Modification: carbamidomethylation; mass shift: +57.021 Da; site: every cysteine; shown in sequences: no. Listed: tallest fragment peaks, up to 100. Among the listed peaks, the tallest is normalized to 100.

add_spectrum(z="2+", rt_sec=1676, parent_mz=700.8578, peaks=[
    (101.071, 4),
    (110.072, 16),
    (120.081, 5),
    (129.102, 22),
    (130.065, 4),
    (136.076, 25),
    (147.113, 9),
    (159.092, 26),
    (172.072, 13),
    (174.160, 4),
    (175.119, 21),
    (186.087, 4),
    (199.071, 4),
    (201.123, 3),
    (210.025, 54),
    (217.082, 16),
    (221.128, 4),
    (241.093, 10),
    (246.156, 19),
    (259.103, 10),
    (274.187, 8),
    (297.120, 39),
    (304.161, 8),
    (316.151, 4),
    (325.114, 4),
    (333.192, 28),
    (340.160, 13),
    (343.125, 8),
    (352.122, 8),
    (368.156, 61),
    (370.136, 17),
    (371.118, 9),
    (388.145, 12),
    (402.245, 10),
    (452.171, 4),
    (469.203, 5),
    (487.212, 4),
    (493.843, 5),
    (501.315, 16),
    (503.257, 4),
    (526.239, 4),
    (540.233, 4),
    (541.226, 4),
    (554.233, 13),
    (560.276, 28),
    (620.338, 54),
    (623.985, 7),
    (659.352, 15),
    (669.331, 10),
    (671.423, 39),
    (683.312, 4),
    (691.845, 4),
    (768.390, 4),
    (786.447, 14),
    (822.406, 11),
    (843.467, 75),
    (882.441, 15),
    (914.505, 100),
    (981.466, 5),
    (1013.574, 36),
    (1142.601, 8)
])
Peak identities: 175.119 y1 +R, 274.187 y2 +V, 402.245 y3 +Q, 501.315 y4 +V, 671.423 y6 +GI, 786.447 y7 +D, 843.467 y8 +G, 914.505 y9 +A, 1013.574 y10 +V, 172.072 b2 +GN, 259.103 b3 +S, 388.145 b4 +E, 487.212 b5 +V, 241.093 b3-H2O, 370.136 b4-H2O, 371.118 b4-NH3, 469.203 b5-H2O, 541.226 b6-NH3, 981.466 b11-H2O, 199.071 internal SE-H2O, 217.082 internal SE, 316.151 internal SEV, 101.071 immonium Q
ID: GNSEVAGDGIVQVR
Conf.: very high, 99%
Modifications: none | Elemental formula: C57H97N19O22 | Monoisotopic mass: 1399.7056 Da | Bond coverage: 11 of 13 | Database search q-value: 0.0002 | From protein: Uncharacterized protein (BN1205_096700, A0A125YS48) | Precursor neutral mass: 1399.701 Da

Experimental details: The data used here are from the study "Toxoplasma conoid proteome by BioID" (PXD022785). The material is from Toxoplasma gondii RH. Experimental condition: strain: RH Δku80 TATi; material: tachyzoites; treatment: biotin; dose: 150 µM; time: 24 h; medium: ED1 medium in human foreskin fibroblasts; extract: streptavidin pulldown. Digestion enzyme: trypsin. The measurements were made on Q Exactive.